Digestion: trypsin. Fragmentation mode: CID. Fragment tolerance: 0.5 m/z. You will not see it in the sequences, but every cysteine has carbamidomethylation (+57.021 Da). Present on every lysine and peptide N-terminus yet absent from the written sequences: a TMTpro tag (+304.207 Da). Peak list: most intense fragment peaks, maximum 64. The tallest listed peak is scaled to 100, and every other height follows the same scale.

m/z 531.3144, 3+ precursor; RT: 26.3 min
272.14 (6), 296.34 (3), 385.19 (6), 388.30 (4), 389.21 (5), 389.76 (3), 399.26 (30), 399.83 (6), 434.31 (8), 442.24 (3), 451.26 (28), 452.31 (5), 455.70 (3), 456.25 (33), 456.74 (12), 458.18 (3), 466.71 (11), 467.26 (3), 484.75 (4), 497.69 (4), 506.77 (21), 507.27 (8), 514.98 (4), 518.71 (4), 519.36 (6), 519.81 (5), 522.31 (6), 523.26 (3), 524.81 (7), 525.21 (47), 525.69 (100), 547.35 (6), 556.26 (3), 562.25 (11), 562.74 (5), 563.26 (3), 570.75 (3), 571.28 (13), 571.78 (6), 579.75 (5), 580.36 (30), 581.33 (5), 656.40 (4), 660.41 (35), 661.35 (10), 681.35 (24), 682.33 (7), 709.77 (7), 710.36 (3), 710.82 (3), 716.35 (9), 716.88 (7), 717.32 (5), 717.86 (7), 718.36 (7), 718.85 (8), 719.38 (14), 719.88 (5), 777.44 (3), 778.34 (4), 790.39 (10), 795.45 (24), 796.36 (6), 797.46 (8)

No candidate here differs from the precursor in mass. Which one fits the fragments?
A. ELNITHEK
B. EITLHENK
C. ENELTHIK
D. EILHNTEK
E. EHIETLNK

Choose D, EILHNTEK. The matched b and y ions number 11 for A, 6 for B, 8 for C, 15 for D and 6 for E.

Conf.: 99%
Peaks accounted for:
- 525.69: prec-H2O+++
- 660.41: b3
- 456.25: b5++
- 580.36: y2
- 399.26: b4++
- 451.26: y1
- 795.45: y4
- 681.35: y3
- 506.77: b6++
- 466.71: y5++
- 562.25: b7-H2O++ or y2-H2O
- 661.35: b3 isotope
- 797.46: b4
- 682.33: y3 isotope
- 547.35: b2
- 519.36: a2
- 796.36: y4 isotope
- 452.31: y1 isotope
- 581.33: y2 isotope